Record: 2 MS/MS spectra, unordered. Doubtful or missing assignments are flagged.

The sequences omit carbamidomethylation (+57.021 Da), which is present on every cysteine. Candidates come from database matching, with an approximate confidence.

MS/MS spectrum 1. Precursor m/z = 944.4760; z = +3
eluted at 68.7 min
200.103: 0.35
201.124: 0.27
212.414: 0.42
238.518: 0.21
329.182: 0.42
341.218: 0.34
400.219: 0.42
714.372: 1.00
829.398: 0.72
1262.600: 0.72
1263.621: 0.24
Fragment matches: [(341.218, "y3"), (714.372, "y6"), (829.398, "y7"), (1262.600, "y11"), (201.124, "b2"), (329.182, "b3"), (400.219, "b4"), (200.103, "int QA")]
Candidates:
1. SLQAAGLEVGSIQDVTPQAHN(deam)GCRPPK 90%
Error: +1.1 ppm; Matched intensity: 83%

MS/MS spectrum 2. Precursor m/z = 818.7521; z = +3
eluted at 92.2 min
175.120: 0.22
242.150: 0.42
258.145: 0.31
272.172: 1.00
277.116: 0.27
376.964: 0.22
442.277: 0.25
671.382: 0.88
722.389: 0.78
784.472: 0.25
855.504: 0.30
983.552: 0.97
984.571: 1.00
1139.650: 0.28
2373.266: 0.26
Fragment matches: [(175.120, "y1"), (272.172, "y2"), (442.277, "y4"), (671.382, "y7"), (784.472, "y8"), (855.504, "y9"), (983.552, "y11"), (1139.650, "y13"), (722.389, "b7"), (258.145, "int SGI")]
Candidates:
1. HIDTAAIYGNEEGVGAAIAASGIPR as its M+1 isotope 80%
2. HIDTAAIYGN(deam)EEGVGAAIAASGIPR 5%
The extra dalton could be deamidation or an isotope peak.

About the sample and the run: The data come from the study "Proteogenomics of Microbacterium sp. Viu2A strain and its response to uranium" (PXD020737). Organism(s): Microbacterium sp. Proteins separated briefly by SDS-PAGE, excised as polyacrylamide bands, trypsin-digested; peptides analysed by nanoLC-MS/MS on a Q Exactive HF with a 180-min gradient. Digestion enzyme: trypsin. Data acquired on Q Exactive HF.